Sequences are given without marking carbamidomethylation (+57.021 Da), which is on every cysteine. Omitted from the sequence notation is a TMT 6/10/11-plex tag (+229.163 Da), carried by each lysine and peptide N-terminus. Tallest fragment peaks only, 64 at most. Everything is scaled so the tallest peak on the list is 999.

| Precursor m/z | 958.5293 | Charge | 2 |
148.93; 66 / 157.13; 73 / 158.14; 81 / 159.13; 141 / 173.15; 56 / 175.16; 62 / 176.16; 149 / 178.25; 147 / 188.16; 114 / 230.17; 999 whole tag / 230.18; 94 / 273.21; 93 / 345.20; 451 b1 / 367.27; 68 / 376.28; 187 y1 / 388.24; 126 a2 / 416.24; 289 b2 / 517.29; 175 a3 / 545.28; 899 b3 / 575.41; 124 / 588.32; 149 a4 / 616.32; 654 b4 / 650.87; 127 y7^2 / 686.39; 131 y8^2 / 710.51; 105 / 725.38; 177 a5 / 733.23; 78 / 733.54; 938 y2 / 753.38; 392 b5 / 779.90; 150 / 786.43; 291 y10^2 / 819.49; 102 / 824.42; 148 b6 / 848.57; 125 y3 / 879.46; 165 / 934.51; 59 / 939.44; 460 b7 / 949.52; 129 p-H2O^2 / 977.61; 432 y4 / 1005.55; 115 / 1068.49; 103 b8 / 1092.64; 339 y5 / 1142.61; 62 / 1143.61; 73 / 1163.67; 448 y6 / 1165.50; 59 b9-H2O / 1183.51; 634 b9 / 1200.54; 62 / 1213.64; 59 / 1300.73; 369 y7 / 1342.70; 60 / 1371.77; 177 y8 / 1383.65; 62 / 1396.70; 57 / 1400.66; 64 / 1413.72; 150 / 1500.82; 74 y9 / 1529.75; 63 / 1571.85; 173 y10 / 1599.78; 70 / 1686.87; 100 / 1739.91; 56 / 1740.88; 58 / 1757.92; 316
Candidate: DAEAHADEDKK
Reliability: 99%
Theoretical neutral mass: 1915.0256 Da
Matched intensity: 74%
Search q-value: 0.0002
Protein match: Chaperone protein DnaK (dnaK, B8FUN4)
Organism: Desulfitobacterium hafniense
Observed mass: 1915.044 Da
Order not fixed by the main ion series: none

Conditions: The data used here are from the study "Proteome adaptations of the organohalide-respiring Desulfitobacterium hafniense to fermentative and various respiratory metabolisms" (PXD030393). The biological material was derived from Desulfitobacterium hafniense DCB-2. The sample: strain: DCB-2; material: cells; extract: OFF-Gel peptide fraction; fraction: 02. The protease here was trypsin. Instrument: Orbitrap Fusion Lumos, HCD.